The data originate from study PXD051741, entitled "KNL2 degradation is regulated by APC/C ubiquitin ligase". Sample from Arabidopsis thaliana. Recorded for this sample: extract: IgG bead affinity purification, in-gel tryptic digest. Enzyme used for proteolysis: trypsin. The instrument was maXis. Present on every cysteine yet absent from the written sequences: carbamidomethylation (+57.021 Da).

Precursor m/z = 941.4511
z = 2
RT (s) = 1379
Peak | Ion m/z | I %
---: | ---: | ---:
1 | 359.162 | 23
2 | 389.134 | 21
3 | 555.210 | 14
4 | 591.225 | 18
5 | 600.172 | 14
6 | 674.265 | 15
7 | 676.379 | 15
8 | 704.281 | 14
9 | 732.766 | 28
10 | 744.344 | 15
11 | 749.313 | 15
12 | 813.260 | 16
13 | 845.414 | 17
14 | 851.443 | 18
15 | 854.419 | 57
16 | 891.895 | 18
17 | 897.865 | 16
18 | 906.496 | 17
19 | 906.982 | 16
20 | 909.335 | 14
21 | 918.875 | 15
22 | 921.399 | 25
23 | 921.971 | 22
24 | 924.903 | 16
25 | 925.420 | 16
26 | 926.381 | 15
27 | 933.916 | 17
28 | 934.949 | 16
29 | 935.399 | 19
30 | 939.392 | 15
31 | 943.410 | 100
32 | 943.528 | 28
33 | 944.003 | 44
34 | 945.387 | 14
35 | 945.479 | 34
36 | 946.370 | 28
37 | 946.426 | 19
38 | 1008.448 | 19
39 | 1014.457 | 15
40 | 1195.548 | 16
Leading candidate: SSPSPSTSSAAASSTAVASTK
Assignment confidence: low, 60%
Precursor neutral mass: 1880.888 Da
Explained peaks: 854.42 y19++; 359.16 b4; 851.44 y9; 845.41 y19-H2O++